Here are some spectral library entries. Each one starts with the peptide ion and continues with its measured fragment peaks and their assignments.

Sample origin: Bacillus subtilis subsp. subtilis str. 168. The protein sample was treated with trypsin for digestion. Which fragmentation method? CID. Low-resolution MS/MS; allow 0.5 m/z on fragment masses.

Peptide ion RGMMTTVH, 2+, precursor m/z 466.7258
<pre>
m/z:778.4 height:32 label:b7 13C
m/z:777.4 height:100 label:b7
m/z:760.5 height:3
m/z:759.5 height:2 label:b7-18
m/z:750.5 height:5
m/z:749.4 height:12 label:a7
m/z:747.3 height:2
m/z:734.5 height:2
m/z:733.4 height:10
m/z:731.6 height:1
m/z:716.4 height:3
m/z:715.4 height:6
m/z:679.4 height:4 label:b6 13C
m/z:678.4 height:11 label:b6
m/z:661.3 height:1
m/z:660.4 height:4 label:b6-18
m/z:646.6 height:1
m/z:635.3 height:1
m/z:634.4 height:5
m/z:630.1 height:2
m/z:626.4 height:1
m/z:601.5 height:2
m/z:591.6 height:3
m/z:588.5 height:2
m/z:587.4 height:3
m/z:586.4 height:7
m/z:578.5 height:4
m/z:577.3 height:3 label:b5
m/z:560.0 height:3
m/z:544.4 height:3
m/z:542.4 height:1
m/z:532.7 height:1
m/z:474.4 height:1
m/z:473.3 height:2
m/z:460.6 height:2
m/z:459.7 height:4
m/z:458.3 height:16
m/z:457.5 height:44
m/z:455.2 height:7
m/z:454.0 height:3
m/z:451.5 height:3
m/z:450.5 height:3
m/z:449.3 height:7
m/z:448.4 height:15
m/z:446.9 height:3
m/z:445.8 height:1
m/z:444.8 height:11
m/z:443.7 height:4
m/z:441.5 height:2
m/z:439.4 height:7
m/z:438.4 height:32
m/z:437.4 height:4
m/z:436.4 height:3
m/z:435.6 height:8
m/z:434.6 height:3
m/z:432.4 height:2
m/z:430.9 height:4
m/z:429.4 height:1
m/z:428.4 height:1
m/z:427.2 height:2
m/z:426.6 height:4
m/z:424.5 height:1
m/z:423.4 height:5
m/z:422.5 height:3
m/z:421.6 height:4
m/z:420.6 height:1
m/z:413.5 height:3
m/z:412.6 height:2
m/z:409.5 height:2
m/z:408.7 height:5
m/z:407.4 height:2
m/z:405.7 height:3
m/z:401.7 height:1
m/z:397.1 height:1
m/z:379.7 height:2
m/z:372.4 height:1
m/z:358.4 height:2
m/z:357.4 height:1
m/z:356.2 height:2 label:y3
m/z:354.3 height:3
m/z:353.3 height:3
m/z:352.3 height:2
m/z:350.0 height:1
m/z:349.2 height:3
m/z:346.2 height:2
m/z:344.3 height:1
m/z:343.5 height:1
m/z:341.2 height:2
m/z:335.2 height:2
m/z:330.6 height:2
m/z:328.2 height:3 label:b3-17
m/z:321.6 height:1
m/z:310.1 height:1
m/z:255.2 height:3 label:y2
m/z:244.2 height:2
m/z:237.2 height:2
m/z:217.0 height:1
m/z:189.0 height:1
m/z:157.0 height:2
m/z:156.0 height:32 label:y1
</pre>
Reliability: 98%

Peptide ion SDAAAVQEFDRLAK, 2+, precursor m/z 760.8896
<pre>
m/z:1392.8 height:4
m/z:1375.8 height:15 label:b13 13C
m/z:1374.7 height:29 label:b13
m/z:1304.7 height:10
m/z:1303.7 height:9 label:b12
m/z:1277.6 height:4
m/z:1276.7 height:7
m/z:1247.6 height:3
m/z:1191.6 height:6 label:b11 13C
m/z:1190.6 height:9 label:b11
m/z:1177.8 height:8 label:y10 13C
m/z:1176.8 height:11 label:y10
m/z:1172.7 height:4
m/z:1159.9 height:3
m/z:1106.7 height:11 label:y9 13C
m/z:1105.7 height:24 label:y9
m/z:1088.7 height:3
m/z:1087.7 height:5 label:y9-18
m/z:1035.7 height:4 label:b10 13C
m/z:1034.6 height:13 label:b10
m/z:1030.6 height:4
m/z:1020.6 height:5
m/z:1007.6 height:17 label:y8 13C
m/z:1006.6 height:36 label:y8
m/z:990.6 height:7 label:y8-17 13C
m/z:989.6 height:23 label:y8-17
m/z:988.5 height:9 label:y8-18
m/z:977.4 height:3
m/z:959.7 height:4
m/z:879.6 height:9 label:y7 13C
m/z:878.6 height:20 label:y7
m/z:861.6 height:4
m/z:860.5 height:7 label:y7-18
m/z:832.5 height:9
m/z:790.5 height:5
m/z:772.4 height:4 label:b8
m/z:752.2 height:11 label:precursor-18^2
m/z:751.4 height:6
m/z:750.5 height:11 label:y6 13C
m/z:749.5 height:20 label:y6
m/z:746.7 height:3
m/z:745.8 height:3
m/z:743.6 height:5
m/z:742.7 height:7
m/z:733.7 height:3
m/z:732.4 height:3
m/z:731.5 height:6 label:y6-18
m/z:729.5 height:4
m/z:708.3 height:3
m/z:707.1 height:3
m/z:695.5 height:48
m/z:689.5 height:6
m/z:687.4 height:3
m/z:686.6 height:30
m/z:681.5 height:15
m/z:678.7 height:4
m/z:677.5 height:13
m/z:676.4 height:4
m/z:674.5 height:5
m/z:672.8 height:4
m/z:671.5 height:3
m/z:660.1 height:100 label:y12^2
m/z:643.2 height:3
m/z:639.4 height:10
m/z:638.8 height:22
m/z:630.0 height:19
m/z:625.5 height:3
m/z:624.6 height:17 label:y11^2
m/z:621.4 height:7
m/z:620.6 height:3
m/z:619.5 height:3
m/z:602.4 height:8 label:y5
m/z:596.4 height:12
m/z:595.8 height:11
m/z:589.1 height:11 label:y10^2
m/z:586.9 height:3
m/z:582.2 height:3
m/z:553.5 height:5
m/z:546.6 height:4
m/z:544.4 height:4
m/z:532.5 height:3
m/z:520.2 height:3
m/z:516.4 height:4 label:b6 13C
m/z:515.3 height:9 label:b6
m/z:502.3 height:3
m/z:501.5 height:3
m/z:497.2 height:4 label:b6-18
m/z:495.1 height:5
m/z:488.4 height:7 label:y4 13C
m/z:487.4 height:35 label:y4
m/z:485.7 height:3
m/z:470.3 height:5 label:y4-17
m/z:469.5 height:3 label:y4-18
m/z:416.2 height:14 label:b5
m/z:399.2 height:4
m/z:398.2 height:7 label:b5-18
m/z:359.2 height:7
m/z:345.1 height:6
m/z:327.2 height:4 label:b4-18
m/z:274.1 height:5 label:b3
</pre>
Reliability: 99%